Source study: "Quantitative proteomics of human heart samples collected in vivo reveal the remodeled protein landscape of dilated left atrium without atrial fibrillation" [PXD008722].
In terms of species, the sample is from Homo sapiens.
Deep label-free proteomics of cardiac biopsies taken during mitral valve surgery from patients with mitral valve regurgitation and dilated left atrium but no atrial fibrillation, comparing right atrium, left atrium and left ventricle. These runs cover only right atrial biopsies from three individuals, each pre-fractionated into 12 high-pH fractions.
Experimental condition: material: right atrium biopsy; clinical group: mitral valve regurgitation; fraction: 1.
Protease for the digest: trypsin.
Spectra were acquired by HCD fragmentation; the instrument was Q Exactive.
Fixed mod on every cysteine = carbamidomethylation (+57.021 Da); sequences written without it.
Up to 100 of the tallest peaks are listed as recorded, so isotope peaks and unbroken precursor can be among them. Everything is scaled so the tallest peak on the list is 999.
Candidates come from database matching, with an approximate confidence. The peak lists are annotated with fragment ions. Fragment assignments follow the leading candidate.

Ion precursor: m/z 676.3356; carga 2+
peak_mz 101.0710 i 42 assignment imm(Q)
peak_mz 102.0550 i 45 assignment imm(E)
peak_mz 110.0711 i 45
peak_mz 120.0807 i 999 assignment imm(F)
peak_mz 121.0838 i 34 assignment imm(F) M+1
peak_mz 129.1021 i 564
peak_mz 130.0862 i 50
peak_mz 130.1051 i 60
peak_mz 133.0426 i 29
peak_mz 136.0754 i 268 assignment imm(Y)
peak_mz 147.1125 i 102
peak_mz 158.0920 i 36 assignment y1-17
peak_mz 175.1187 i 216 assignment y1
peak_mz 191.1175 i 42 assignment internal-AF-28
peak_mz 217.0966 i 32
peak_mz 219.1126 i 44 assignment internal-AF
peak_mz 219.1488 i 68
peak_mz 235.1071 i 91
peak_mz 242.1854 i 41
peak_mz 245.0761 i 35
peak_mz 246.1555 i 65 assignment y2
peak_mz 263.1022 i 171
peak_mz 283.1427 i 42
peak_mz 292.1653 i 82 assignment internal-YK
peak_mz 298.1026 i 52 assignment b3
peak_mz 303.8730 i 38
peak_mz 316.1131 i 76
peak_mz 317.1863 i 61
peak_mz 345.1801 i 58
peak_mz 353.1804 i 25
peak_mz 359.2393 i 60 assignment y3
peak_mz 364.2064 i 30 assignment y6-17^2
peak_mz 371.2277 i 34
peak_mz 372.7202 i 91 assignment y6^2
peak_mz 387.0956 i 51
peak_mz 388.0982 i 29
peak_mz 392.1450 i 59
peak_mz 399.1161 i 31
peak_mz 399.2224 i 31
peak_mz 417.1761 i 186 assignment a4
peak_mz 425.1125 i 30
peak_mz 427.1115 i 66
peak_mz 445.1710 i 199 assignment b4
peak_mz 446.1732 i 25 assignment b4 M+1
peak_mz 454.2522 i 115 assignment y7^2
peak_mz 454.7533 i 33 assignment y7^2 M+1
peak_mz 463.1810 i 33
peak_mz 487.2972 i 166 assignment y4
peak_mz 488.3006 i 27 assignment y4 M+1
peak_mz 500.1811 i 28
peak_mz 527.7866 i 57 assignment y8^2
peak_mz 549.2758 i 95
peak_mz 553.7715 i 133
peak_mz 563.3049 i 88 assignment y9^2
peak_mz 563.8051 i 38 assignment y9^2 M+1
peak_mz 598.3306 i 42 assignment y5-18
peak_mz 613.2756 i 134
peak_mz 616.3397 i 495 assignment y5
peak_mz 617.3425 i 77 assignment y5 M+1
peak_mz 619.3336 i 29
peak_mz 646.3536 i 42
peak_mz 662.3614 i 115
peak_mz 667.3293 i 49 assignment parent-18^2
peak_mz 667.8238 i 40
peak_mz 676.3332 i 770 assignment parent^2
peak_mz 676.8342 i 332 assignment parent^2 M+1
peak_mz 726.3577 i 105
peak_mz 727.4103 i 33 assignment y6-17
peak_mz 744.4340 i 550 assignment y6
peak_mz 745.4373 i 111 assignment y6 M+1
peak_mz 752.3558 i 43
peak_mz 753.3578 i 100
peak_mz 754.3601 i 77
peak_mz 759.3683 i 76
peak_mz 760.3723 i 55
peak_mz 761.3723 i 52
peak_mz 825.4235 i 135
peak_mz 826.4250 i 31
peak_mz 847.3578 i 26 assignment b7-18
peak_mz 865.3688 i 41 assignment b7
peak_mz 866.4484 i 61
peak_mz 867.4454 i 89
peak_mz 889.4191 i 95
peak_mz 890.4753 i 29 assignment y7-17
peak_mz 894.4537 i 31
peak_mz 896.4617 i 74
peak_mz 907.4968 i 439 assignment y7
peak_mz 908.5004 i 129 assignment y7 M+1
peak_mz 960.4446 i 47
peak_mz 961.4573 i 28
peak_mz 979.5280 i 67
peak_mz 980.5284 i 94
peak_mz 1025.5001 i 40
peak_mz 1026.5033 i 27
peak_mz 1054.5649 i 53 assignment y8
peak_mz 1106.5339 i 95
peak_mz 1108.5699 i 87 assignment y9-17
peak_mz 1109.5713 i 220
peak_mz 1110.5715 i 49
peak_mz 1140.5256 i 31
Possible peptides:
1. (-17.03)-QDAFYKEQLAR (prob. 99%)
PTMs: cyclisation to pyroglutamate on the N-terminus; Formula: C61H90N16O19; Monoisotopic mass: 1350.6568 Da; Error: -0.1 ppm; Intensity explained: 60%; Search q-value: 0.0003; Taxon: Homo sapiens